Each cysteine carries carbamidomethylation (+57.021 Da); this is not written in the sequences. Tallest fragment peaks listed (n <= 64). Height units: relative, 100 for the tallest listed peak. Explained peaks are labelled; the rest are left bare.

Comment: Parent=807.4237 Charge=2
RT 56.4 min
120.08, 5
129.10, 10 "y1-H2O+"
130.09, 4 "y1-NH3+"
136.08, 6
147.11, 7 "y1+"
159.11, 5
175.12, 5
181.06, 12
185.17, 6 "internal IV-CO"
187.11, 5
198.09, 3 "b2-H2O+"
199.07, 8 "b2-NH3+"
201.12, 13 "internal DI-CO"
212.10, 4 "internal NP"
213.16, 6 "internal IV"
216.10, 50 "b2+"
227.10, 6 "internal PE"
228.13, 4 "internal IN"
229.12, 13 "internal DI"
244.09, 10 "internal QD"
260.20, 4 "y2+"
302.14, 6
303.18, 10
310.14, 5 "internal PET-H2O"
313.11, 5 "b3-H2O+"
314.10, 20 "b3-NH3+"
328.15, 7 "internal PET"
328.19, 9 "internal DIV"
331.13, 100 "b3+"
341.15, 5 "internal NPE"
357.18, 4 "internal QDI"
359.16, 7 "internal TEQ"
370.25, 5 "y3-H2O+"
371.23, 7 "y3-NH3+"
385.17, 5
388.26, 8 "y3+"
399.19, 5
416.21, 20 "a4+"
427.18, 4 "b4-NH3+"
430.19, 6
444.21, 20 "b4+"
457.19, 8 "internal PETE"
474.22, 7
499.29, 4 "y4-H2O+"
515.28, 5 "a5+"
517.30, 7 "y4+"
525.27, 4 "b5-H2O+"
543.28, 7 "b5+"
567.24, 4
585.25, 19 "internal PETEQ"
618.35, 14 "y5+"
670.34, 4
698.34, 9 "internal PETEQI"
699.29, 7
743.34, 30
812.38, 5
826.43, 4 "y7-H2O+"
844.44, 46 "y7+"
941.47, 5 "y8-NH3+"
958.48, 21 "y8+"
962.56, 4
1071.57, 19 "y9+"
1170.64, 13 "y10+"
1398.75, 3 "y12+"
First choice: SQDIVINPETEQIK (very strong)
Mods: none; Matched intensity: 81%; Backbone bonds with an ion: 11 of 13; Protein match: ATPase family protein (TDE_0229, Q73R62); Position in protein: 571-584; Taxon: Treponema denticola; Residues whose order the peaks leave open: S1-Q2, P8-E9

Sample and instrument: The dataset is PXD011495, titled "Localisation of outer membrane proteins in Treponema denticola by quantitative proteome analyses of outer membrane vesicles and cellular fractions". organism=Treponema denticola ATCC 35405. Label-free proteomics of Treponema denticola outer membrane vesicles and cellular fractions to localise outer membrane proteins and lipoproteins. Whole cell samples are compared with other fractions across replicates. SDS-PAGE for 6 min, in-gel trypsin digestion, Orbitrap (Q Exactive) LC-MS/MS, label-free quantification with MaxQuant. Conditions of this sample: strain: ATCC 35405. Protease used: trypsin. Acquisition details: instrument Q Exactive, fragmentation HCD.